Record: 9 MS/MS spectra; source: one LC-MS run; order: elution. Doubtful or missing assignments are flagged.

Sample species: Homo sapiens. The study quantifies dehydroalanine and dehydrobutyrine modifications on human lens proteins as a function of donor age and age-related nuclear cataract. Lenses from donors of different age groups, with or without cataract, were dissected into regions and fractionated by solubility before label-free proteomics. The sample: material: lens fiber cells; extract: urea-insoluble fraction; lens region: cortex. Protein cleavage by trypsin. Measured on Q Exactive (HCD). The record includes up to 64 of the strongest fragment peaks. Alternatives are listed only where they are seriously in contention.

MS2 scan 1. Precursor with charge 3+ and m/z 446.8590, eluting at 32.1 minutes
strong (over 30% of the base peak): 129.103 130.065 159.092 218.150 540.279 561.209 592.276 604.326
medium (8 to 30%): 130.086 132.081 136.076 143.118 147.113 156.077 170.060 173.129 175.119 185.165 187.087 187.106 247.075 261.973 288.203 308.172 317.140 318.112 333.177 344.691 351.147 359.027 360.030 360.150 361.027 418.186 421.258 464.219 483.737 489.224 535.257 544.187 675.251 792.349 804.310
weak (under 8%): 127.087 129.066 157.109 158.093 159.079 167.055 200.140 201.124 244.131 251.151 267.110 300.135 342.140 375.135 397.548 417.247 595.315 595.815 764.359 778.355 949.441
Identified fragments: 147.113 (y1), 218.150 (y2), 333.177 (y3), 464.219 (y4), 535.257 (y5), 592.276 (y6), 778.355 (y7), 317.140 (b2), 561.209 (b4), 804.310 (b6), 129.103 (y1-H2O), 130.086 (y1-NH3), 200.140 (y2-H2O), 201.124 (y2-NH3), 544.187 (b4-NH3), 418.186 (a3), 318.112 (int. AMD), 375.135 (int. GAMD), 159.092 (immonium W)
Match: RC(cam)Q(deam)DWGAMDAK (95%)
PTMs: carbamidomethylation on C2 and deamidation on Q3
Molecular formula: C54H83N17O19S2
Error: +4.4 ppm
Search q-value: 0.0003

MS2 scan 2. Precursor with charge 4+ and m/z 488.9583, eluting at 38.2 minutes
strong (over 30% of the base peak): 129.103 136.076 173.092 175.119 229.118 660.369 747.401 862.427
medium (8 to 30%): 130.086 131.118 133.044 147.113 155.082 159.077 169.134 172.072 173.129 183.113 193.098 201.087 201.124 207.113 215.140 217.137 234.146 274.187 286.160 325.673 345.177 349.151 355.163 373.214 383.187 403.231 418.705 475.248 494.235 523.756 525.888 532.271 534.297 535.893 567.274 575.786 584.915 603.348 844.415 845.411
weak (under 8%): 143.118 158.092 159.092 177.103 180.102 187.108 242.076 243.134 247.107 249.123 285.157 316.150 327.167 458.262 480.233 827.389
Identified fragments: 175.119 (y1), 494.235 (y4), 325.673 (y5++), 383.187 (y6++), 418.705 (y7++), 475.248 (y8++), 532.271 (y9++), 575.786 (y10++), 535.893 (y14+++), 584.915 (y15+++), 201.087 (b2), 158.092 (y1-NH3), 523.756 (y9-NH3++), 567.274 (y10-NH3++), 173.092 (a2), 133.044 (immonium C(cam))
Match: AEFSGEC(cam)SNLADRGFDR with a sodium ion in place of a proton (+21.982 Da); the site is not settled (90%)

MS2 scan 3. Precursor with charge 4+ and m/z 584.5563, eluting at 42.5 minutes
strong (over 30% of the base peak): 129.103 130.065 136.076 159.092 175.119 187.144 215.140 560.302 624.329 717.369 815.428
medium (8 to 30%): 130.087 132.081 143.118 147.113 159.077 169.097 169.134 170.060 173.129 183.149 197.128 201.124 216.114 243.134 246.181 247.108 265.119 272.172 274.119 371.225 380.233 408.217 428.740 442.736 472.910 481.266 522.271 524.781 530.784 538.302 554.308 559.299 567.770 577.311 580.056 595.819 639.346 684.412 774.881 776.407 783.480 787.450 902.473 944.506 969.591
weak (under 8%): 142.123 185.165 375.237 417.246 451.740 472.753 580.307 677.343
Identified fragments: 175.119 (y1), 481.266 (y8++), 524.781 (y9++), 560.302 (y10++), 595.819 (y11++), 624.329 (y12++), 717.369 (y13++), 774.881 (y14++), 577.311 (b4), 787.450 (b6), 902.473 (b7), 451.740 (b7++), 677.343 (y5-NH3), 776.407 (y6-NH3), 472.753 (y8-NH3++), 559.299 (b4-H2O), 442.736 (b7-H2O++), 265.119 (a2), 580.056 (precursor-H2O++++), 159.077 (int. AS), 169.097 (int. PA), 136.076 (immonium Y), 159.092 (immonium W), 580.307 (precursor-H2O++++ M+1)
Match: EYRKPIDWGAASPAVQ(deam)SFRR (85%)
PTMs: deamidation on Q16
Molecular formula: C105H159N31O30
Error: +3.9 ppm
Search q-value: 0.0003

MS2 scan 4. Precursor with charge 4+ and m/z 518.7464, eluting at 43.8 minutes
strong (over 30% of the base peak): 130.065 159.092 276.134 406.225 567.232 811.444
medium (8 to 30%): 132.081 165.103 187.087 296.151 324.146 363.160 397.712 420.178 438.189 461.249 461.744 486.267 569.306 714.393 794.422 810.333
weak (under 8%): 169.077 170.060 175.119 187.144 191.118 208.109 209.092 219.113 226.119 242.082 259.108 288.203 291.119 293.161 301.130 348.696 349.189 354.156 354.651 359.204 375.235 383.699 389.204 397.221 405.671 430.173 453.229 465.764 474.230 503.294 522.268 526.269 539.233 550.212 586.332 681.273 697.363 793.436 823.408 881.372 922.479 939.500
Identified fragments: none
Match: unassigned

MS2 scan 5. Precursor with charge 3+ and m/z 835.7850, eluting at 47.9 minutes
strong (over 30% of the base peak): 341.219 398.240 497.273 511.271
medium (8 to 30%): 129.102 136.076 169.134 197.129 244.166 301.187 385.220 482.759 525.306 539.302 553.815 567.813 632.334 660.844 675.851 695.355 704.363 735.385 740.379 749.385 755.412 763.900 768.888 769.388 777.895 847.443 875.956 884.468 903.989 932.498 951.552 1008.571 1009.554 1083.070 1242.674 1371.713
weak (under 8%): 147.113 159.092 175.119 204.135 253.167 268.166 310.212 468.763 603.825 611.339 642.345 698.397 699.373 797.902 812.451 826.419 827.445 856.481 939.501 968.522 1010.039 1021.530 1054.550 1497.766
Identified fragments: 147.113 (y1), 244.166 (y2), 341.219 (y3), 642.345 (y6), 951.552 (y9), 1242.674 (y12), 1371.713 (y13), 385.220 (b3), 698.397 (b5), 884.468 (b6), 1021.530 (b7), 511.271 (b7++), 567.813 (b8++), 632.334 (b9++), 660.844 (b10++), 704.363 (b11++), 777.895 (b12++), 826.419 (b13++), 875.956 (b14++), 932.498 (b15++), 1083.070 (b18++), 129.102 (y1-H2O), 253.167 (b2-NH3), 695.355 (b11-H2O++), 768.888 (b12-H2O++), 769.388 (b12-NH3++), 856.481 (a6), 169.134 (int. PV-CO), 197.129 (int. PV), 310.212 (int. PVL), 611.339 (int. PVLATE), 159.092 (immonium W)
Match: LRDK(cam)QWHLEGSFPVLATEPPK (65%); alternatively LRDKQWH(cam)LEGSFPVLATEPPK (5%)

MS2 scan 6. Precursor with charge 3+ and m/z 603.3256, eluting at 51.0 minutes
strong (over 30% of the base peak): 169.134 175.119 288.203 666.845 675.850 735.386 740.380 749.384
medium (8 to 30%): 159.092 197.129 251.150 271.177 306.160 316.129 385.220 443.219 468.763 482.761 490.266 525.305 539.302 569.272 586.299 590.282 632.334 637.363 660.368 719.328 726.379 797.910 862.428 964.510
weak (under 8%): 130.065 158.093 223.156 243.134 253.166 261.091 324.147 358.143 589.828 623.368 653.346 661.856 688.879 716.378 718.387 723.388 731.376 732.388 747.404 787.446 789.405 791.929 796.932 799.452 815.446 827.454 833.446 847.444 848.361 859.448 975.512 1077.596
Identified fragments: 175.119 (y1), 490.266 (y4), 660.368 (y6), 747.404 (y7), 862.428 (y8), 975.512 (y9), 833.446 (b7), 158.093 (y1-NH3), 385.220 (y3-H2O), 787.446 (y14-H2O++), 716.378 (b6-H2O), 815.446 (b7-H2O)
Match: Q(deam)SLFRTVLDSGISEVR (85%)
PTMs: deamidation on Q1
Molecular formula: C78H130N22O27
Error: +4.1 ppm

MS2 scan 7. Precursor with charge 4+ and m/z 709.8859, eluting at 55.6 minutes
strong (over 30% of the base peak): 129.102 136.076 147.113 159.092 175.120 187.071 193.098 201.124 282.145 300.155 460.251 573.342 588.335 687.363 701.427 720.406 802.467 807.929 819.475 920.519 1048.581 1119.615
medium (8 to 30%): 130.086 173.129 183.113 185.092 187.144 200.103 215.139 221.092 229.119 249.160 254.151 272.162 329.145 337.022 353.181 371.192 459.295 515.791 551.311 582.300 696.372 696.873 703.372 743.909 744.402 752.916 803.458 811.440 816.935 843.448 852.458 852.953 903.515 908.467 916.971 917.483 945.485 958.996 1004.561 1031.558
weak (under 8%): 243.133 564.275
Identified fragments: 147.113 (y1), 459.295 (y4), 588.335 (y5), 701.427 (y6), 802.467 (y7), 903.515 (y8), 1004.561 (y9), 229.119 (b2), 696.372 (b12++), 752.916 (b13++), 816.935 (b14++), 852.458 (b15++), 916.971 (b16++), 129.102 (y1-H2O), 130.086 (y1-NH3), 687.363 (b12-H2O++), 743.909 (b13-H2O++), 744.402 (b13-NH3++), 807.929 (b14-H2O++), 843.448 (b15-H2O++), 908.467 (b16-NH3++), 958.996 (b17-NH3++), 201.124 (a2), 329.145 (int. QAQ(deam)), 353.181 (int. ELQ-H2O), 371.192 (int. ELQ), 696.873 (b12++ M+1), 852.953 (b15++ M+1)
Match: EVLSHLQAQ(deam)RVELQAQ(deam)TTTLEQAIK (45%); alternatively EVLSHLQ(deam)AQRVELQAQ(deam)TTTLEQAIK (40%)

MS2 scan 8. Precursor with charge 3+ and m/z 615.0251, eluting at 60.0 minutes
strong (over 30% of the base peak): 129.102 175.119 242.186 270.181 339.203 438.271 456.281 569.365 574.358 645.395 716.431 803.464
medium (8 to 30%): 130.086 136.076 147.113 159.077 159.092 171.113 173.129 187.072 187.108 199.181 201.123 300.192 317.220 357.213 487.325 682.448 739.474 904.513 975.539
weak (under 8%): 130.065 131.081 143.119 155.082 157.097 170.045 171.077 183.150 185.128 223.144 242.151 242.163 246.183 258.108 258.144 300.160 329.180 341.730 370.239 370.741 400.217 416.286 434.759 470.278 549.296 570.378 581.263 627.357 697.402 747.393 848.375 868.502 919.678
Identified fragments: 147.113 (y1), 246.183 (y2), 317.220 (y3), 416.286 (y4), 487.325 (y5), 574.358 (y6), 645.395 (y7), 716.431 (y8), 803.464 (y9), 904.513 (y10), 975.539 (y11), 157.097 (b1), 270.181 (b2), 357.213 (b3), 456.281 (b4), 569.365 (b5), 682.448 (b6), 739.474 (b7), 868.502 (b8), 130.086 (y1-NH3), 300.192 (y3-NH3), 339.203 (b3-H2O), 438.271 (b4-H2O), 129.102 (a1), 242.186 (a2), 131.081 (int. SA-CO), 143.119 (int. LG-CO), 159.077 (int. SA), 171.113 (int. LG), 173.129 (int. IS-CO), 187.072 (int. GE), 187.108 (int. SV), 201.123 (int. IS), 242.151 (int. AVA), 258.108 (int. GEA), 258.144 (int. SAV), 329.180 (int. ASAV)
Match: (cam)-VISVILGEATSAASAVAVK (90%)
PTMs: carbamidomethylation on the N-terminus
Molecular formula: C81H143N21O27
Error: +3.9 ppm
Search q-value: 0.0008

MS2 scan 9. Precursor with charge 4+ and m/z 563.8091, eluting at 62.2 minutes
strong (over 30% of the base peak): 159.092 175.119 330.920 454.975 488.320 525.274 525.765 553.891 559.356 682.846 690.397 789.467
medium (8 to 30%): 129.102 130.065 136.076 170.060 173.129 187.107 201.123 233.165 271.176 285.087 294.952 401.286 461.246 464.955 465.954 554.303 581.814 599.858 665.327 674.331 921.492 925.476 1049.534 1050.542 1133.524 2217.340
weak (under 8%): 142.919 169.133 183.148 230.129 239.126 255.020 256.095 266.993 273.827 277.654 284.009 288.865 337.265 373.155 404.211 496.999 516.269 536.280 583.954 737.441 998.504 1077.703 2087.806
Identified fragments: 175.119 (y1), 401.286 (y3), 488.320 (y4), 559.356 (y5), 690.397 (y6), 789.467 (y7), 461.246 (b8++), 1049.534 (b9), 525.274 (b9++), 581.814 (b10++), 682.846 (b12++), 271.176 (y2-NH3), 516.269 (b9-H2O++), 674.331 (b12-NH3++), 173.129 (int. IS-CO), 201.123 (int. IS), 1050.542 (b9 M+1)
Match: KVQHQ(deam)DALQISDVVMASLLR (40%); alternatively KVQ(deam)HQDALQISDVVMASLLR (40%); alternatively KVQHQDALQ(deam)ISDVVMASLLR (15%)